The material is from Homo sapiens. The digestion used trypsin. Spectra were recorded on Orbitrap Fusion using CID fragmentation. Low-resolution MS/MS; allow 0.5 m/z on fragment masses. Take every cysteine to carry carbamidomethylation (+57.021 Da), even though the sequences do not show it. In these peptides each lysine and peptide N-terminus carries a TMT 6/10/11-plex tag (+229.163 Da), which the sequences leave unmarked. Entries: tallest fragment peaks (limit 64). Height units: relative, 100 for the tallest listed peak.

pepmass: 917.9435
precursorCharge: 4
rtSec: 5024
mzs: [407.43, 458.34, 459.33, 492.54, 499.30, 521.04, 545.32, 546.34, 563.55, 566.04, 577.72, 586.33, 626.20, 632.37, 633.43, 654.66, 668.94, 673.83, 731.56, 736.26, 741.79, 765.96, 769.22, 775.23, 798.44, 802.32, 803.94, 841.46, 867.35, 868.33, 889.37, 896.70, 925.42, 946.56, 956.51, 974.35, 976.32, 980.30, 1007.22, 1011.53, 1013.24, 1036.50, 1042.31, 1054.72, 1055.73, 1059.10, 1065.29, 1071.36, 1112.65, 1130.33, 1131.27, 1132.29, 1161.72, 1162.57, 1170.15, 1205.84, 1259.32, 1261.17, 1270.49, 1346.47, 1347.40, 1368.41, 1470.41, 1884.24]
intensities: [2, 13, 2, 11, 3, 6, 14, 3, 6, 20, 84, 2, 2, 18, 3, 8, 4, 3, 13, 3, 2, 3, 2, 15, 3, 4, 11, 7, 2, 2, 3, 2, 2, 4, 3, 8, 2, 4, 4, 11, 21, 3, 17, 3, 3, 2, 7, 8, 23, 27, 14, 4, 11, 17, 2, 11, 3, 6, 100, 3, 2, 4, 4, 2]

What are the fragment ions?
407.43 b6^2, 458.34 y4, 459.33 y4 13C, 492.54 b8^2, 521.04 b9^2, 545.32 y5, 546.34 y5 13C, 566.04 y12^2, 577.72 b10^2, 632.37 y6, 633.43 y6 13C, 654.66 b12^2, 673.83 y14^2, 731.56 b14^2 or y7, 802.32 y8, 889.37 y9, 925.42 b18^2, 946.56 y10, 976.32 b19^2, 1011.53 b20^2, 1112.65 b22^2 or y12-H2O, 1162.57 b23^2, 1205.84 b24^2, 1261.17 b25-H2O^2, 1270.49 b25^2

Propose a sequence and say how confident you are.
SAGRPDAVGLPGPGGSEDTASDVSEPSGSAVSSPGER
Probability correct: 0.99